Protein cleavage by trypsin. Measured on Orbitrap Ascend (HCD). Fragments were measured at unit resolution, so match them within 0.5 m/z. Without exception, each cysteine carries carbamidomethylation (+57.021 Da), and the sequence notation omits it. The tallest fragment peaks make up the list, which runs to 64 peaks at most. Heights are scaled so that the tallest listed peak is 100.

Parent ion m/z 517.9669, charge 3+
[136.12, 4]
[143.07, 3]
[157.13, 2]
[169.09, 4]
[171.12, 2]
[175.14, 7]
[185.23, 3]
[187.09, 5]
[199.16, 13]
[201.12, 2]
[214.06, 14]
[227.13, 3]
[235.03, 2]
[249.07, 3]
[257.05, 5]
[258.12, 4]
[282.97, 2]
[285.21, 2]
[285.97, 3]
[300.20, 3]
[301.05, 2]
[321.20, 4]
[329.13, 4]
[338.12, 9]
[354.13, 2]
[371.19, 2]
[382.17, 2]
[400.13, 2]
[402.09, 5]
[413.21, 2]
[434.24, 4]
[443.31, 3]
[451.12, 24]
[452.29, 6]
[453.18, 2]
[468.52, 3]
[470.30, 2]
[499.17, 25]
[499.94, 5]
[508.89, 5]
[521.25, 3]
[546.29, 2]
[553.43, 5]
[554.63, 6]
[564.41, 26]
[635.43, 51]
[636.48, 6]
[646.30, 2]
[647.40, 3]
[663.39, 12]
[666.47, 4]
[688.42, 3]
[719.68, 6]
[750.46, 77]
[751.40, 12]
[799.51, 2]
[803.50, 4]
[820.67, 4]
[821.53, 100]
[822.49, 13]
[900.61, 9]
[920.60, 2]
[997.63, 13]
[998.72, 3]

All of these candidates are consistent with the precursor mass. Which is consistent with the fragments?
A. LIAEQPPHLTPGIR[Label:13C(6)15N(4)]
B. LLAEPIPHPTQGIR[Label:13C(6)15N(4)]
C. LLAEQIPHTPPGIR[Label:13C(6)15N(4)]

A
Matched b and y ions: 15 for A, 4 for B and 7 for C.

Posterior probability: 99%
Annotation: 185.23 y1, 199.16 a2, 338.12 y3-NH3, 451.12 y8++, 499.17 y9++, 553.43 y5, 635.43 b6-NH3, 636.48 b6-NH3 13C, 663.39 y12++, 666.47 y6, 803.50 y7, 900.61 y8, 997.63 y9, 998.72 y9 13C